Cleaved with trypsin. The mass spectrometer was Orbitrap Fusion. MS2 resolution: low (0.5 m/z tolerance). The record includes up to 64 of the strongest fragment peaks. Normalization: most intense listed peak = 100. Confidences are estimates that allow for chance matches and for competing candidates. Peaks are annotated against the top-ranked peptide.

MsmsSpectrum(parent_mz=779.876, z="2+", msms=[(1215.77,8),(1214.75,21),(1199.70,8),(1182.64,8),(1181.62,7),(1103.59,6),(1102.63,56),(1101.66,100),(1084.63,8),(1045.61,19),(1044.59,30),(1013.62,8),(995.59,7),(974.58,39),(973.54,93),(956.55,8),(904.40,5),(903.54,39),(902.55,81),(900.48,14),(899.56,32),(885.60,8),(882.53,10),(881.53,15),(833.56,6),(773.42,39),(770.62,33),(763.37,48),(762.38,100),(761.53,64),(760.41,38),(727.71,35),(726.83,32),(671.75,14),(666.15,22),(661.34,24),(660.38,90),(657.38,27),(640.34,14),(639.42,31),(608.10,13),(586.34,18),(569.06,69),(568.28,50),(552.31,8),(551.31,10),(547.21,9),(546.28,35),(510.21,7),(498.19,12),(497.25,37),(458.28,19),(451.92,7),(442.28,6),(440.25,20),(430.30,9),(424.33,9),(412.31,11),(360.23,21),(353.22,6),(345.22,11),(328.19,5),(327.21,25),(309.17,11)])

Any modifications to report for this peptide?
Yes. To report: carbamidomethylation on E11.

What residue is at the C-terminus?
Residue: arginine (R).

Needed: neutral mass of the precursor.
1557.737 Da, where the mass equals 2 times (m/z − 1.00728).

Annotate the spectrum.
360.23 → y3
546.28 → y4
660.38 → y5
773.42 → y6
902.55 → y7
451.92 → y7²⁺
973.54 → y8
1044.59 → y9
1101.66 → y10
551.31 → y10²⁺
1214.75 → y11
608.10 → y11²⁺
345.22 → b3
458.28 → b4
586.34 → b6
657.38 → b7
899.56 → b9
1013.62 → b10
1199.70 → b11
885.60 → y7-NH3
956.55 → y8-NH3
1084.63 → y10-NH3
327.21 → b3-H2O
440.25 → b4-H2O
497.25 → b5-H2O
568.28 → b6-H2O
639.42 → b7-H2O
881.53 → b9-H2O
995.59 → b10-H2O
1181.62 → b11-H2O
1182.64 → b11-NH3
430.30 → a4
770.62 → precursor-H2O²⁺
547.21 → y4 iso1
661.34 → y5 iso1
900.48 → b9 iso1
903.54 → y7 iso1
974.58 → y8 iso1
1045.61 → y9 iso1
1102.63 → y10 iso1
1215.77 → y11 iso1

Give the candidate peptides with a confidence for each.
{"ESQIGAAELNE(cam)NAR": "fairly high"}

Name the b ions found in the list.
b3, b4, b6, b7, b9, b10 and b11.

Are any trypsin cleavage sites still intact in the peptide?
No, none.

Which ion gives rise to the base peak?
m/z 1101.66, ion y10, the last 10 residues (GAAELNENAR), charge 1+.